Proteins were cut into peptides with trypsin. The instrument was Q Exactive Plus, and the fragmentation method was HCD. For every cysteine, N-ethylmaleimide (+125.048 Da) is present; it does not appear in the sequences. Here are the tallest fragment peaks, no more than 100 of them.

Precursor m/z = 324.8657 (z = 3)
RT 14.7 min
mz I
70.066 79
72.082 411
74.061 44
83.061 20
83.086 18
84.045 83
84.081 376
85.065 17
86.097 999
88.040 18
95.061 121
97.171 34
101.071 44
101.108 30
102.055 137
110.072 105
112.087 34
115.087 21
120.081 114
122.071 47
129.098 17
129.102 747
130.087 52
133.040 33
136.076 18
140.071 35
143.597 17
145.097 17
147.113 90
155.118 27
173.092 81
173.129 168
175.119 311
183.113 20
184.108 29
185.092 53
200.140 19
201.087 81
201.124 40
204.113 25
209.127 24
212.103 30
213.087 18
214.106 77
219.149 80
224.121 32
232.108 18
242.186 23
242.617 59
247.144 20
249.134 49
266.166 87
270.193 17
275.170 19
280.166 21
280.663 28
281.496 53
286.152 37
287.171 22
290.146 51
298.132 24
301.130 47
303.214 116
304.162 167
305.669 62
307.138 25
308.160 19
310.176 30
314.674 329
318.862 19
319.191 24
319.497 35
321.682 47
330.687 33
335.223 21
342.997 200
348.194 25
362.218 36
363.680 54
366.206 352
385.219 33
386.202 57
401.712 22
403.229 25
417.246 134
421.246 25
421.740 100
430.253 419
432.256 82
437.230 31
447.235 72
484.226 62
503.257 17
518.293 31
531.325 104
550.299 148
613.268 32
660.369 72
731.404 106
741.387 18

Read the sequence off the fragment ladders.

Precursor record: m/z 324.8657 | charge 3+ | neutral mass 971.575 Da.

y series (read from the C-terminus; start 19.018, water plus a proton):
y1 175.119: +156.101 = R
y2 303.214: +128.095 = K
y3 432.256: +129.042 = E
y4 531.325: +99.069 = V
y5 660.369: +129.044 = E
y6 731.404: +71.035 = A
From the final y ion to the whole peptide (MH+): 241.18 = a gap that could be K + L/I

That gives [241.18 Da]AEVEKR; these steps do not settle the rest.

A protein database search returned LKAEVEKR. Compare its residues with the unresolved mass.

LK weighs 241.179, for the gap of 241.18.
The peptide's calculated mass is 971.576 Da.

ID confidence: 99%
Peak annotations:
m/z 86.10: L/I immonium
m/z 430.25: y7^2+
m/z 72.08: V immonium
m/z 84.08: K-NH3 immonium
m/z 366.21: y6^2+
m/z 175.12: y1
m/z 102.06: E immonium
m/z 303.21: y2
m/z 731.40: y6
m/z 531.33: y4
m/z 421.74: y7-NH3^2+
m/z 266.17: y4^2+
m/z 84.05: E-H2O immonium
m/z 432.26: y3
m/z 660.37: y5
m/z 321.68: y5-H2O^2+
m/z 112.09: R-NH3 immonium
m/z 330.69: y5^2+
m/z 101.11: K immonium
m/z 421.25: y7-H2O^2+
m/z 319.19: prec-NH3^3+
m/z 242.19: b2
m/z 287.17: y7^3+
m/z 318.86: prec-H2O^3+
m/z 143.60: y2-NH3^2+